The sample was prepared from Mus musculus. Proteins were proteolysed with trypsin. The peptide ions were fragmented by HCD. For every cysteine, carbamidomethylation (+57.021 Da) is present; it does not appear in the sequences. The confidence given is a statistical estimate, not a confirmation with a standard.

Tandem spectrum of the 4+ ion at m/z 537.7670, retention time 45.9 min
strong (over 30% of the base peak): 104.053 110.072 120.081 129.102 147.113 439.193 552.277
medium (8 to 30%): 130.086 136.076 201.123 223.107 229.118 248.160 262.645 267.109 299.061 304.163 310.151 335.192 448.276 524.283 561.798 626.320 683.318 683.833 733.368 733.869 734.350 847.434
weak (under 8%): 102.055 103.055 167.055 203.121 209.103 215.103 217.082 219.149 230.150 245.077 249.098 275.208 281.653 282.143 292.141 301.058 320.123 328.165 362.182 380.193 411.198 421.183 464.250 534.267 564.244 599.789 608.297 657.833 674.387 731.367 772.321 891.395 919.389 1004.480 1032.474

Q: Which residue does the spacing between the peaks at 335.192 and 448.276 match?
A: Observed 113.084, residue mass 113.084, matched to leucine or isoleucine (L/I).

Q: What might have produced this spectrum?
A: TAHEIMVDEERQNFLSTK [99%]

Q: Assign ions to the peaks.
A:
  102.06 immonium E
  104.05 immonium M
  110.07 immonium H
  120.08 immonium F
  129.10 y1-H2O
  130.09 y1-NH3
  147.11 y1
  201.12 LS internal
  209.10 AH internal
  215.10 VD internal
  217.08 DE-CO internal
  230.15 y2-H2O
  245.08 DE internal
  248.16 y2
  249.10 HE-H2O internal
  267.11 HE internal
  292.14 b3-H2O
  310.15 b3
  335.19 y3
  362.18 HEI-H2O internal
  380.19 HEI internal
  411.20 a4
  421.18 b4-H2O
  439.19 b4
  448.28 y4
  524.28 a5
  534.27 b5-H2O
  552.28 b5
  561.80 y9^2+
  626.32 y10^2+
  683.32 b6
  683.83 y11^2+
  733.37 y12^2+
  733.87 y12^2+ 13C

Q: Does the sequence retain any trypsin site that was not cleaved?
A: 1 in total, after R11.

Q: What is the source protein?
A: Large ribosomal subunit protein uL1m (Mrpl1, Q99N96), residues 244 to 261.